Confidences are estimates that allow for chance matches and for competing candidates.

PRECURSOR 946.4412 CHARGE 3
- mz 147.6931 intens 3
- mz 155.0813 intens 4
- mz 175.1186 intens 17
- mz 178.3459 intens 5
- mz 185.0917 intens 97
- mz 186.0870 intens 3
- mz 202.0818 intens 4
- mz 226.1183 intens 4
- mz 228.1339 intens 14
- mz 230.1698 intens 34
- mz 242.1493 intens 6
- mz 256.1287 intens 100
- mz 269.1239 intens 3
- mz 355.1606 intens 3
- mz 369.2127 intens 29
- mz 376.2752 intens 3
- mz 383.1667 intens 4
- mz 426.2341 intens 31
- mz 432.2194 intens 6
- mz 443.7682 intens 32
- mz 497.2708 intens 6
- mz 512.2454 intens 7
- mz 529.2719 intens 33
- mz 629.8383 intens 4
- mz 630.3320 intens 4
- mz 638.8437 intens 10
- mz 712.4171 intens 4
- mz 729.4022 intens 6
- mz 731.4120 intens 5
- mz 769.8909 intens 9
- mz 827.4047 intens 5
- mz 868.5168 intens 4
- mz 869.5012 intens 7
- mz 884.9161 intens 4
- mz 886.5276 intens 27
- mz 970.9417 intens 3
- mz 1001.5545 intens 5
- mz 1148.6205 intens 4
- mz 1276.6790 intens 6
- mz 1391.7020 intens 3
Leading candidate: [Acetyl]-AAALGASGGAGAGDDDFDQFDK[TMT6plex]PGAER - secure, 99%
PTMs: acetylation on the N-terminus and a TMT 6/10/11-plex tag on K22
Theoretical neutral mass: 2836.3103 Da
Matched intensity: 94%
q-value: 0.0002
Source protein: RNA-binding protein 33 (RBM33, Q96EV2)
Species: Homo sapiens
Neutral mass: 2836.302 Da
Stretches of unproven order: A1-A2, S7-A12, G13-D14, G24-E26
Ions assigned: 175.1186 y1, 432.2194 y4, 529.2719 y5, 886.5276 y6, 443.7682 y6(2+), 1001.5545 y7, 1148.6205 y8, 1276.6790 y9, 638.8437 y9(2+), 1391.7020 y10, 769.8909 y11(2+), 827.4047 y12(2+), 884.9161 y13(2+), 970.9417 y15(2+), 185.0917 b2, 256.1287 b3, 369.2127 b4, 426.2341 b5, 497.2708 b6, 512.2454 y5-NH3, 868.5168 y6-H2O, 869.5012 y6-NH3, 629.8383 y9-H2O(2+), 630.3320 y9-NH3(2+), 228.1339 a3, 155.0813 int. PG, 186.0870 int. GGA, 202.0818 int. SGG, 226.1183 int. PGA, 242.1493 int. ALG, 355.1606 int. PGAE, 230.1698 tag ion

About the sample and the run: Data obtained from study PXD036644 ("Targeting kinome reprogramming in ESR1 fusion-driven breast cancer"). Organisms in this study: Homo sapiens and Mus musculus. Sample conditions: material: patient-derived xenograft tumor; clinical group: ER-positive breast cancer; fraction: 05. Digestion protease: trypsin. The fragmentation method was HCD, and the measurements were made on LTQ Orbitrap.